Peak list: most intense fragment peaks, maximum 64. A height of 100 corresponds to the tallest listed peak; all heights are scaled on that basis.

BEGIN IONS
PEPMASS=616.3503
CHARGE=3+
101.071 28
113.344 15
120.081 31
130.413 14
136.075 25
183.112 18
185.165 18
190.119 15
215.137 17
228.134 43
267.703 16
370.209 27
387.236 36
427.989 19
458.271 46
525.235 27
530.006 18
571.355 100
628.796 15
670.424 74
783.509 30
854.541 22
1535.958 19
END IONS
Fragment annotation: y3 +PTR(me) = 387.236; y4 +A = 458.271; y5 +I = 571.355; y6 +V = 670.424; y7 +I = 783.509; y8 +A = 854.541; b2 +IN = 228.134; y3-NH3 = 370.209; imm. Q = 101.071
Best match: INPESPNIQAIVIAPTR(me)
Confidence: 0.40
Measured neutral mass: 1846.029 Da

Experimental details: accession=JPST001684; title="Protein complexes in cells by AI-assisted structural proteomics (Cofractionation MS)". Species sampled: Bacillus subtilis subsp. subtilis str. 168. Sample conditions: strain: 168. Digested with trypsin. Data were collected on Q Exactive.